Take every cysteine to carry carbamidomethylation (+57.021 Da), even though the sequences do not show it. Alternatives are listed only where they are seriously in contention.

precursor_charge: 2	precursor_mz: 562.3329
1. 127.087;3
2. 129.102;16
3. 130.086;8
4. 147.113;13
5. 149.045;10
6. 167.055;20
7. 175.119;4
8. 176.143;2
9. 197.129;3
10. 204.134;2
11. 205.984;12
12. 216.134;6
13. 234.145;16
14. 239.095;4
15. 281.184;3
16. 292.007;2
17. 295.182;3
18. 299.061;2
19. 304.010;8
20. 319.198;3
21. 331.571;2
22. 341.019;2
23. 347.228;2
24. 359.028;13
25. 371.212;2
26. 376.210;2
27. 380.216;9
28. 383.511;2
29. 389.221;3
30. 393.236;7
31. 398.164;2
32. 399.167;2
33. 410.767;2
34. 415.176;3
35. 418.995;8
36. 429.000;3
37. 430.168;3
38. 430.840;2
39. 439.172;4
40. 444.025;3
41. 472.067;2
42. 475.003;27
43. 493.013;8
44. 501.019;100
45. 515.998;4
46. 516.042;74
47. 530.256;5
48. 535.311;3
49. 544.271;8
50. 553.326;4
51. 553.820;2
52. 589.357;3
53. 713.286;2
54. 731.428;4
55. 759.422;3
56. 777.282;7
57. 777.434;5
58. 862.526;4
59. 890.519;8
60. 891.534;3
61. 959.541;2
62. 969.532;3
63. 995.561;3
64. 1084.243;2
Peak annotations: 147.113 -> y1 | 234.145 -> y2 | 347.228 -> y3 | 535.311 -> y5 | 731.428 -> y7 | 393.236 -> b3 | 589.357 -> b5 | 295.182 -> b5++ | 777.434 -> b7 | 389.221 -> b7++ | 890.519 -> b8 | 129.102 -> y1-H2O | 130.086 -> y1-NH3 | 216.134 -> y2-H2O | 376.210 -> b3-NH3 | 759.422 -> b7-H2O | 380.216 -> b7-H2O++ | 959.541 -> b9-H2O | 862.526 -> a8 | 553.326 -> precursor-H2O++ | 553.820 -> precursor-NH3++
Sequences that fit: {"RVHPVSTLSK": "secure"}
Theoretical neutral mass: 1122.6509 Da
Observed mass: 1122.651 Da
Order not fixed by the main ion series: R1-H3, P4-V5, S6-T7

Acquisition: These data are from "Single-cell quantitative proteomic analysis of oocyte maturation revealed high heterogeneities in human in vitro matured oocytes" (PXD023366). Sample from Homo sapiens. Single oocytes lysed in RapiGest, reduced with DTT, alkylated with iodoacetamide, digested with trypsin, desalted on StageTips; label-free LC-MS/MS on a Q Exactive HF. Proteins were cut into peptides with trypsin. The mass spectrometer used was Q Exactive HF, with HCD as the fragmentation method.